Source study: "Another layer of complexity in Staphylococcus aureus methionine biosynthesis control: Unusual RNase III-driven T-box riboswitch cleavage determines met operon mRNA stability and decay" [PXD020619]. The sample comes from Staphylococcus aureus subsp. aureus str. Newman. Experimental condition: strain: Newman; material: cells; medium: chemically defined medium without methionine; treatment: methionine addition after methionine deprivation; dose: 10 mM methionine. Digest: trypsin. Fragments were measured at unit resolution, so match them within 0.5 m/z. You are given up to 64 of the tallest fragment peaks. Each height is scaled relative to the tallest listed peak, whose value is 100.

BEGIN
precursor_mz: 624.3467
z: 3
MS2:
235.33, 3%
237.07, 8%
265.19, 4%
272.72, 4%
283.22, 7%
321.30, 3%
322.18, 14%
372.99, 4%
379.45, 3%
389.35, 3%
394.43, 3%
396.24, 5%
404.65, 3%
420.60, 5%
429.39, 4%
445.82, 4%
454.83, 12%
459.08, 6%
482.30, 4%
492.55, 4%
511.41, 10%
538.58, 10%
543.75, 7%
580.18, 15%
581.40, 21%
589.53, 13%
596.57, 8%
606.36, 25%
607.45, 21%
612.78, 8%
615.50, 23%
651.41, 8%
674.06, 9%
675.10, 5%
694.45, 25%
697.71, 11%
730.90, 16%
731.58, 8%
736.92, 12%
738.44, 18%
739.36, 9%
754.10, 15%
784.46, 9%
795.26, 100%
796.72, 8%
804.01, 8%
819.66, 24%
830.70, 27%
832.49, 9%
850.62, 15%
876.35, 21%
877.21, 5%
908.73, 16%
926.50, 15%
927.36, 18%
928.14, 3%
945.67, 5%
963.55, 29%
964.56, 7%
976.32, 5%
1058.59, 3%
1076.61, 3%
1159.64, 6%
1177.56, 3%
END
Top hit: TYELDDLILTLNALAGK[+8.0142]
Match confidence: almost certain
Competing matches: -
Modifications: a heavy SILAC label on K17 | Molecular formula: C78[13C]6H139N17[15N]2O28 | Calculated mass: 1870.0179 Da | Mass error: +0.2 ppm | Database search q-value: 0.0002 | Source protein: Argininosuccinate synthase (argG, A6QFH2) | Location: 232-248 | Taxon: Staphylococcus aureus | Neutral mass: 1870.018 Da | Residues whose order the peaks leave open: T1-Y2, E3-L7, N12-A13, G16-K17
Fragment assignments:
ion	m/z
y3	283.22
y4	396.24
y6	581.40
y7	694.45
y9	908.73
y9(2+)	454.83
y10(2+)	511.41
y15(2+)	804.01
b8	963.55
b8(2+)	482.30
b9	1076.61
b10	1177.56
b10(2+)	589.53
b13(2+)	738.44
b14(2+)	795.26
b15(2+)	830.70
y8-H2O(2+)	389.35
y13-H2O(2+)	674.06
b7-H2O	832.49
b9-H2O	1058.59
b10-H2O	1159.64
a2	237.07
b8 13C	964.56